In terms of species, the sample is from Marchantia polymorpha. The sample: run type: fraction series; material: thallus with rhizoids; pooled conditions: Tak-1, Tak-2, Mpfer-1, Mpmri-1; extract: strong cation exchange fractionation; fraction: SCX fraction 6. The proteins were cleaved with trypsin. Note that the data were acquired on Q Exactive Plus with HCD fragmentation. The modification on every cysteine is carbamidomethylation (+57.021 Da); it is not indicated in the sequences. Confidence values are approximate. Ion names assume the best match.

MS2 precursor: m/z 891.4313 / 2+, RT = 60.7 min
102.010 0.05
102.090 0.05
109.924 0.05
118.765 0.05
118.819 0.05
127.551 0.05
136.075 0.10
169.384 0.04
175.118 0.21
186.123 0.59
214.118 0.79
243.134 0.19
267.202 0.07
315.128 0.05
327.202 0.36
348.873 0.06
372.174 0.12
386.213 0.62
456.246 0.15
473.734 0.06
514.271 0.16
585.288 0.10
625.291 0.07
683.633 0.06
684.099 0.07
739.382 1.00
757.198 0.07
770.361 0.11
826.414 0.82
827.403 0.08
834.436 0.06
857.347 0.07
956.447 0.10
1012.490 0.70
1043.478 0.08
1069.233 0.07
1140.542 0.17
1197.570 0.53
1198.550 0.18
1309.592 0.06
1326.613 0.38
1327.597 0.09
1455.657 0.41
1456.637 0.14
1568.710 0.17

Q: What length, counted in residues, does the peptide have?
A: Number of residues: 15.

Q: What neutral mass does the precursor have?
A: It is 1780.848 Da, since (m/z − 1.00728) × 2 gives that value.

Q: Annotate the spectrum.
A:
y1	175.118
y3	386.213
y4	514.271
y6	739.382
y7	826.414
y8	1012.490
y10	1197.570
y11	1326.613
y12	1455.657
b2	214.118
b3	327.202
b4	456.246
b5	585.288
b7	770.361
b8	956.447
b9	1043.478
y11-NH3	1309.592
a2	186.123
internal IE	243.134
internal EGQ	315.128
internal IEE	372.174

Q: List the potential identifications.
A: NVIEEGQWSPQQPNR, 0.99

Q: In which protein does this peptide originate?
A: DUF6816 domain-containing protein (Mp_6g09330, A0AAF6BQ70), residues 221 to 235 (not unique: other genes encoding it, 1).

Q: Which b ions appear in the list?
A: b2, b3, b4, b5, b7, b8 and b9.

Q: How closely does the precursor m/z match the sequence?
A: Calculated m/z: 891.4319; error: -0.7 ppm.